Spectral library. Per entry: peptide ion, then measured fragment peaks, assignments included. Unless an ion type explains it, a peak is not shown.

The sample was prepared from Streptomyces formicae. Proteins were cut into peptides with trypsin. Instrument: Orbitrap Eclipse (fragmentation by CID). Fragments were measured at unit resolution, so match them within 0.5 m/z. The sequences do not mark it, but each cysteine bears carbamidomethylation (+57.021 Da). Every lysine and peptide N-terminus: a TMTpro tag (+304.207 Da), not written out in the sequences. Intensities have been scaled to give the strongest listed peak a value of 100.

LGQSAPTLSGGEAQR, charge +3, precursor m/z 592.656
mz:374.2 int:8 y3 / mz:409.2 int:4 y8^2+ / mz:418.3 int:4 b1 / mz:457.3 int:6 b2-H2O / mz:480.2 int:9 b7^2+ / mz:508.3 int:92 y10^2+
mz:527.8 int:80 b8-H2O^2+ / mz:536.7 int:24 b8^2+ / mz:560.3 int:25 y5 / mz:561.3 int:7 y5 M+1 / mz:571.4 int:22 b9-H2O^2+ / mz:580.3 int:55 b9^2+
mz:603.4 int:6 b3 / mz:617.3 int:57 y6 / mz:618.3 int:13 y6 M+1 / mz:672.4 int:10 b4-H2O / mz:673.3 int:3 b4-H2O M+1 / mz:690.4 int:5 b4
mz:701.9 int:15 b12^2+ / mz:704.3 int:59 y7 / mz:705.3 int:16 y7 M+1 / mz:737.7 int:11 b13^2+ / mz:761.5 int:100 b5 / mz:762.4 int:19 b5 M+1
mz:918.4 int:3 y9 / mz:959.5 int:5 b7 / mz:997.5 int:11 y10-H2O / mz:998.5 int:12 y10-NH3 / mz:1015.5 int:37 y10 / mz:1016.4 int:11 y10 M+1
Chance of being right: 99%